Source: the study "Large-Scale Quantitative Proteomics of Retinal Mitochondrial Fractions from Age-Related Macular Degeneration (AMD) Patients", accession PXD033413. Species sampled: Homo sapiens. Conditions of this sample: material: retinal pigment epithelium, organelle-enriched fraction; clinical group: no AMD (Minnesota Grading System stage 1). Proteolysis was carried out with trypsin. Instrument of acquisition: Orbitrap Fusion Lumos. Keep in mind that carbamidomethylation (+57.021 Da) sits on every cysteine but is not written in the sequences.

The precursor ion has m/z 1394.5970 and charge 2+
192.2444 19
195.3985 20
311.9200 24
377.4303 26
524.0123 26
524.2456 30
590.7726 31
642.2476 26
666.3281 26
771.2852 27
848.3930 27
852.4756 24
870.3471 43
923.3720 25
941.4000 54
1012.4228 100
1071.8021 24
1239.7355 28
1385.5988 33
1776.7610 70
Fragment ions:
848.39 → y(6)
1776.76 → y(14)
642.25 → b(5)
771.29 → b(6)
870.35 → b(7)
941.40 → b(8)
1012.42 → b(9)
923.37 → b(8)-H2O
1385.60 → precursor-H2O^2
Peptide call: CWAHSEVAAPCALENEDICQWNK (confidence 0.90)
Modifications: only the fixed ones
Cleavages seen: 6 of 22
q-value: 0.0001
Organism: Homo sapiens
Order not fixed by the main ion series: C1-S5, P10-D17, I18-K23